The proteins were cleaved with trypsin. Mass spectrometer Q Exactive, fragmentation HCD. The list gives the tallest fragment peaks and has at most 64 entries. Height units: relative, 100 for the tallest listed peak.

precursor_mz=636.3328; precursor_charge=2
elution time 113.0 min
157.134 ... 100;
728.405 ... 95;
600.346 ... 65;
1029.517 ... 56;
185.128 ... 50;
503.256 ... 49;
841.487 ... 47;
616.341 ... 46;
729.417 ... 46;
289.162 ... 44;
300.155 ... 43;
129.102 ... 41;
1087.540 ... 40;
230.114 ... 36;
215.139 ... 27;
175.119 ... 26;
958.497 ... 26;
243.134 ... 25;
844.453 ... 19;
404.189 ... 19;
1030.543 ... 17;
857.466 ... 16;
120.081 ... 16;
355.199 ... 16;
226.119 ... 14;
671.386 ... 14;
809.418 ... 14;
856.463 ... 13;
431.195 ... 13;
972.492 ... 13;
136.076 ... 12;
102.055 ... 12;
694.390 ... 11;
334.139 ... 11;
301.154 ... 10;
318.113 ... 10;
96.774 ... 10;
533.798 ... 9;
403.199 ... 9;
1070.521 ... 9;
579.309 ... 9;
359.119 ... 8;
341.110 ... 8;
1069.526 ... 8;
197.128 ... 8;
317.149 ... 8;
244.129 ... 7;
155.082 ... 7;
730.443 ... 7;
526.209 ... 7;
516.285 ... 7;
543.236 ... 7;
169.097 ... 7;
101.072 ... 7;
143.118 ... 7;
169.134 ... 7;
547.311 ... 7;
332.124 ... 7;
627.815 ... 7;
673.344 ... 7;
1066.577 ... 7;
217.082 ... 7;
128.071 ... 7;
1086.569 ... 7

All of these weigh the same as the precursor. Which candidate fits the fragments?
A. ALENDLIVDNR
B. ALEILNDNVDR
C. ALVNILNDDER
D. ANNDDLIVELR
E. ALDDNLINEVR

A (ALENDLIVDNR).

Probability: 0.99
Annotation: Imm-E at 102.055 | a2 at 157.134 | y1 at 175.119 | b2 at 185.128 | internal-LE-CO at 215.139 | internal-LE at 243.134 | y2 at 289.162 | internal-END-H2O at 341.110 | internal-END at 359.119 | y3 at 404.189 | y4 at 503.256 | b5-NH3 at 526.209 | b5 at 543.236 | y5 at 616.341 | precursor-NH3^2 at 627.815 | y6 at 729.417 | y7 at 844.453 | y8 at 958.497 | y9-H2O at 1069.526 | y9-NH3 at 1070.521 | y9 at 1087.540